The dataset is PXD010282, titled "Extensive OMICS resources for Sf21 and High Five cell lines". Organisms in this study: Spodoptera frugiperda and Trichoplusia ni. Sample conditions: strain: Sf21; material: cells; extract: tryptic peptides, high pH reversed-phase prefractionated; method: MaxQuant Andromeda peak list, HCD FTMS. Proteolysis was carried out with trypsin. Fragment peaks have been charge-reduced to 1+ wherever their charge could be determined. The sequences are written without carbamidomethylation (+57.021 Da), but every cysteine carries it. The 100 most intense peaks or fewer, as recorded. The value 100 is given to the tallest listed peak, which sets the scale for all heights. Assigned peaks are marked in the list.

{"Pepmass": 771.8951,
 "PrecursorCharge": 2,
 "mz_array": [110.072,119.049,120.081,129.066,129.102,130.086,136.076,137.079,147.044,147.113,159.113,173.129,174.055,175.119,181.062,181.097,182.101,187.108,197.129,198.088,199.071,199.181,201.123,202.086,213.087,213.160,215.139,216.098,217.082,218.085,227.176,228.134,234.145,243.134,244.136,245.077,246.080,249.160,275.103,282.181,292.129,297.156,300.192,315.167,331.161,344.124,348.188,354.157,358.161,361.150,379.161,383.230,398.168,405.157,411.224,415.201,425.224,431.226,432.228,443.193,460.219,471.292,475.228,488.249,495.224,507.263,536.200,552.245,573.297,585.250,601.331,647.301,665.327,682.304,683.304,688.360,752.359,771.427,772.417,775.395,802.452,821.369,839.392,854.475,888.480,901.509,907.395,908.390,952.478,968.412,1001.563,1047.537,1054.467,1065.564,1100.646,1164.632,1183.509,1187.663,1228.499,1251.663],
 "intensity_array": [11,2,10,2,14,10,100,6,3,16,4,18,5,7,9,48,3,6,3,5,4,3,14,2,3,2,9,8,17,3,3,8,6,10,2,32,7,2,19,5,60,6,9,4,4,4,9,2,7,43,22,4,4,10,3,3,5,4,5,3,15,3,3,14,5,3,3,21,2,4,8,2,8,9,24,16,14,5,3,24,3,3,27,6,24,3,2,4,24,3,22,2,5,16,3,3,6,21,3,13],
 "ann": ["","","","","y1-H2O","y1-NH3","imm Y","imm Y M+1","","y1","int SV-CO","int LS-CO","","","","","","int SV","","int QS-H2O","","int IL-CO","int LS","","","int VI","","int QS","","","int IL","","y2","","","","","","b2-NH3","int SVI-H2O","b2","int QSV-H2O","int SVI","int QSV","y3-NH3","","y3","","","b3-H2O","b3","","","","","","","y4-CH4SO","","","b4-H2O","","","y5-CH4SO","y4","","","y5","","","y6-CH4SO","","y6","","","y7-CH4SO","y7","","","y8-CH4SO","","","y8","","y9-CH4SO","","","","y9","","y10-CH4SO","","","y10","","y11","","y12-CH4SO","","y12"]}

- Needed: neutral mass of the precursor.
  Taking the proton mass 1.00728 off the m/z and then multiplying by 2 gives 1541.776 Da.

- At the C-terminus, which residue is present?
  Residue: lysine (K).

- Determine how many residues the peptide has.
  Its length is 14 residues.

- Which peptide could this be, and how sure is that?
  YQSVILSSLGM(ox)NSK (very strong)

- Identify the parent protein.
  Ubiquitin carboxyl-terminal hydrolase (LOC118271677, A0A9R0DNA6, Spodoptera frugiperda), residues 332 to 345 (other genes whose proteins hold it: 1).

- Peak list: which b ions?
  b2 and b3.